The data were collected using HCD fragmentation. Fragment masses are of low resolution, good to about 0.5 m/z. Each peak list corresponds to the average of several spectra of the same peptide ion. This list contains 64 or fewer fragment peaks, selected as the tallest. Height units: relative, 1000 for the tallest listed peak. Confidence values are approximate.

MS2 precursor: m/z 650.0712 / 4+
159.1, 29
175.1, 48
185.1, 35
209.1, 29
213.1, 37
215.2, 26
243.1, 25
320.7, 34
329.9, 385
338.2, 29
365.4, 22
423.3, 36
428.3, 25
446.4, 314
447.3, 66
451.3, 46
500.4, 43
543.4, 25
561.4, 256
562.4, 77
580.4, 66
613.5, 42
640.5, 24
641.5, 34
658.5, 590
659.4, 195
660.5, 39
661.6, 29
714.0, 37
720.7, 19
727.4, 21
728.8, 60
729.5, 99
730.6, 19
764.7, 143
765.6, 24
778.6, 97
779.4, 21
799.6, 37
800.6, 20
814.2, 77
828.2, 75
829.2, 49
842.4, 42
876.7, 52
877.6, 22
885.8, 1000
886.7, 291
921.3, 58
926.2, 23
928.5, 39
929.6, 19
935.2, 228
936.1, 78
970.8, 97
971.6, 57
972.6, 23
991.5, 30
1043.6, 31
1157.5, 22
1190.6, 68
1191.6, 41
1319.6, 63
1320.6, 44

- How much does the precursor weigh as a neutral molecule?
  Result 2596.256 Da; calc: (m/z − 1.00728) × 4.

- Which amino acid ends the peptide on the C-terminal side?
  Arginine, i.e. R.

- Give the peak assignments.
  175.1  y(1) +R
446.4  y(4) +GTI
561.4  y(5) +D
658.5  y(6) +P
329.9  y(6)^2
729.5  y(7) +A
365.4  y(7)^2
814.2  y(14)^2
243.1  b(2) +LE
451.3  b(4) +AH
580.4  b(5) +E
727.4  b(6) +F
842.4  b(7) +D
1157.5  b(9) +EW
714.0  b(11)^2 +IR
778.6  b(12)^2 +E
828.2  b(13)^2 +V
885.8  b(14)^2 +D
935.2  b(15)^2 +V
970.8  b(16)^2 +A
428.3  y(4)-H2O
640.5  y(6)-H2O
641.5  y(6)-NH3
423.3  a(4)
159.1  W immonium
447.3  y(4) M+1
659.4  y(6) M+1
730.6  y(7) M+1

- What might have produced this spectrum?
  LEAHEFDEWIREVDVAPDGTIR
Reliability: 0.99

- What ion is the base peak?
  The signal at m/z 885.8 corresponds to b(14)^2, namely the first 14 residues (LEAHEFDEWIREVD), charge 2+.

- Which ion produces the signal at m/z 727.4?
  At m/z 727.4 the ion is b(6), which denotes the first 6 residues (LEAHEF), charge 1+.

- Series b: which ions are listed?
  b2, b4, b5, b6, b7, b9, b11, b12, b13, b14, b15 and b16.